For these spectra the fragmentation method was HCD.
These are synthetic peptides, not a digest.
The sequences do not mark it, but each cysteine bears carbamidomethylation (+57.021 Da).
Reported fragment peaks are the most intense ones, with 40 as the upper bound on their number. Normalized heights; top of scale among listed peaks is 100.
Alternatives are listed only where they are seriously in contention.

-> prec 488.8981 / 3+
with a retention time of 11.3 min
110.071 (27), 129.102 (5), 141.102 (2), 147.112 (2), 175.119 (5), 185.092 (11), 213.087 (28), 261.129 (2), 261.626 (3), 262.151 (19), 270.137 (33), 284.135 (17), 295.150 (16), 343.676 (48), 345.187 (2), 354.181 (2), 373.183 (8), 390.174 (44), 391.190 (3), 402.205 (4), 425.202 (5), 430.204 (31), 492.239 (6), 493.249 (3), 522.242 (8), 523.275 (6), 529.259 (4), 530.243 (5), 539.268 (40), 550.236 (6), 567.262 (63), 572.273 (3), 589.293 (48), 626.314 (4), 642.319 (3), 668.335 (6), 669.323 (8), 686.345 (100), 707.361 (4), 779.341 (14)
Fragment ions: 175.12 y1 +R; 262.15 y2 +S; 391.19 y3 +E; 492.24 y4 +T; 589.29 y5 +P; 295.15 y5++; 686.35 y6 +P; 343.68 y6++; 373.18 b3 +RSE; 430.20 b4 +G; 567.26 b5 +H; 284.14 b5++; 779.34 b7 +PD; 390.17 b7++; 668.34 y6-H2O; 669.32 y6-NH3; 550.24 b5-NH3; 345.19 a3; 539.27 a5; 185.09 int(PD-CO); 213.09 int(PD); 425.20 int(PPTE); 110.07 imm(H)
Proposed sequence: RSEGHPDPPTESR (0.99)
Mods: none; Chemical formula: C59H93N21O23; Theoretical neutral mass: 1463.6753 Da; Mass error: -1.9 ppm; Neutral mass: 1463.672 Da